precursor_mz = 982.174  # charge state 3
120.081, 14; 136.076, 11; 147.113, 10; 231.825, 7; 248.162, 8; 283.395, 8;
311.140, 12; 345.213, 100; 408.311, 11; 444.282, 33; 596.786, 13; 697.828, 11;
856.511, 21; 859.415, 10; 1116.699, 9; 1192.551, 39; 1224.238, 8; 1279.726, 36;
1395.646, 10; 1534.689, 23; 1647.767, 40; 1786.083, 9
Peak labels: 120.081 = imm. F, 136.076 = imm. Y, 147.113 = y1+, 248.162 = y2+, 311.140 = int YF, 345.213 = y3+, 444.282 = y4+, 856.511 = y8+, 859.415 = b8+, 1192.551 = b11+, 1279.726 = y11+, 1534.689 = b15-H2O+, 1647.767 = b16-H2O+
ID: TPDTPFSLFEGMAGTIYFLADLLVPTK, probability 0.90
Mods: none
Cleavages seen: 8 of 26
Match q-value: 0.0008
Species: Homo sapiens

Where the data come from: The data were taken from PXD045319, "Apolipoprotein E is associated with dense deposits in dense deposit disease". Sample organism: Homo sapiens. Sample details: material: laser-microdissected glomeruli (FFPE kidney biopsy). The digest was prepared with trypsin.